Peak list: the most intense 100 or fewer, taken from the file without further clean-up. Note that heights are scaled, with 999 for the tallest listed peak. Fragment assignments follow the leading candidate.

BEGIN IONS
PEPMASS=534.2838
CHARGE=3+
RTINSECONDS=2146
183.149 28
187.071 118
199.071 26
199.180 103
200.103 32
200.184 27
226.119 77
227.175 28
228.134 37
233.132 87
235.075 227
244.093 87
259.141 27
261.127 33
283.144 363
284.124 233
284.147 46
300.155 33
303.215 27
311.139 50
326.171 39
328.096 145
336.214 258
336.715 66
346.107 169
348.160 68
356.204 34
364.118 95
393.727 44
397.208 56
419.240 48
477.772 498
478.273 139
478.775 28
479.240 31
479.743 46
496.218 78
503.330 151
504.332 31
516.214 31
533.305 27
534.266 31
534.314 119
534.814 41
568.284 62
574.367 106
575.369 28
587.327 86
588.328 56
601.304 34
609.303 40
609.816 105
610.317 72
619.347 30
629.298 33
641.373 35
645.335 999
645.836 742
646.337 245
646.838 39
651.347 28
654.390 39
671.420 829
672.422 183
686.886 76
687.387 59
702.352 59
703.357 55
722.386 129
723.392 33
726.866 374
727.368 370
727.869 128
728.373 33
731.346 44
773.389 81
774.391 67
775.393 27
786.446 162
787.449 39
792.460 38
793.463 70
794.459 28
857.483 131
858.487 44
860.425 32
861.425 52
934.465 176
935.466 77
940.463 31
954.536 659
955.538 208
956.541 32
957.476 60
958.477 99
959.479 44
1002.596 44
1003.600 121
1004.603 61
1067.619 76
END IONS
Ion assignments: 303.215 y2, 503.330 y4, 574.367 y5, 671.420 y6, 336.214 y6++, 786.446 y7, 393.727 y7++, 857.483 y8, 954.536 y9, 477.772 y9++, 1067.619 y10, 651.347 y12++, 300.155 b3, 654.390 y6-NH3, 619.347 y12-CH4SO++, 516.214 b5-H2O, 629.298 b6-H2O, 284.124 int. PAD, 346.107 int. ESM[Oxidation]-H2O, 348.160 int. SM[Oxidation]L, 364.118 int. ESM[Oxidation], 397.208 int. LPAD, 336.715 y6++ iso1, 478.273 y9++ iso1, 478.775 y9++ iso2, 504.332 y4 iso1, 575.369 y5 iso1, 672.422 y6 iso1, 787.449 y7 iso1, 858.487 y8 iso1, 955.538 y9 iso1, 956.541 y9 iso2
Putative peptide: GLESM[Oxidation]LPADPASLKR
Posterior probability: 99%
Modified residues: oxidation on M5
Formula: C68H117N19O23S
Error: +0.3 ppm
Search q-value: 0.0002
Protein: Uncharacterized protein (CT1940, Q8KB51)
Position in protein: 232-246
Stretches of unproven order: G1-E3, S4-M5, S12-L13, K14-R15

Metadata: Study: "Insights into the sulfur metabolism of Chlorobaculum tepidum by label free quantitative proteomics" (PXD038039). Sample: Chlorobaculum tepidum TLS. Recorded for this sample: material: extracellular sulfur globules; time: 20 hours post incubation. Enzymatic digestion was performed using trypsin. Acquired with HCD fragmentation.